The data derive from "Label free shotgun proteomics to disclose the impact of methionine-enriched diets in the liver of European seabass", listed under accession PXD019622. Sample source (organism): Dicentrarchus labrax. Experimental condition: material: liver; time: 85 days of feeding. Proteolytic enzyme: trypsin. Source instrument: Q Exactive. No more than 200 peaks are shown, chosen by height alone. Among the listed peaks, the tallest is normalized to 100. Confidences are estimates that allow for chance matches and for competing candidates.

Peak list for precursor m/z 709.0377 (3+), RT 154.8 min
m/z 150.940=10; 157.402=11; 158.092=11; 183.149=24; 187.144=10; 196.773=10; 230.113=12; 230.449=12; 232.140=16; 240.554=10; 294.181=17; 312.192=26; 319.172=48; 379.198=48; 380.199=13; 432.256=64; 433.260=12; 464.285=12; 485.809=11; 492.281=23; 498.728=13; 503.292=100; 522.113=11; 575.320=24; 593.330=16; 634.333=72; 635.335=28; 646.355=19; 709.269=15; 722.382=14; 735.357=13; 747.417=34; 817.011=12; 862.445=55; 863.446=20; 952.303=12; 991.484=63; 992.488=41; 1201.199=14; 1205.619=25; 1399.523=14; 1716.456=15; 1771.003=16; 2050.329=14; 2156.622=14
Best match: [Gln->pyro-Glu]-QGLPLTAGAQTLEDLMALSGR
Match probability: 0.99
Calculated monoisotopic mass: 2124.0885 Da
Precursor error: +1.3 ppm
Explained intensity: 74%
Bonds covered: 12 of 20
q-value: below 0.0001
Source protein: Phospholipid-transporting ATPase (atp8a2, A0A8C4EJH2)
Residues: 217-237
Order not fixed by the main ion series: Q1-P4, A7-Q10, T11-L12, G20-R21
Matched peaks: 158.09 (y1-NH3), 230.11 (int. QT), 232.14 (y2), 294.18 (int. PLT-H2O), 312.19 (int. PLT), 319.17 (y3), 379.20 (b4), 380.20 (b4 M+1), 432.26 (y4), 433.26 (y4 M+1), 464.29 (a5), 492.28 (b5), 503.29 (y5), 575.32 (b6-H2O), 593.33 (b6), 634.33 (y6), 635.34 (y6 M+1), 646.36 (b7-H2O), 747.42 (y7), 862.45 (y8), 863.45 (y8 M+1), 991.48 (y9), 992.49 (y9 M+1), 1205.62 (y11)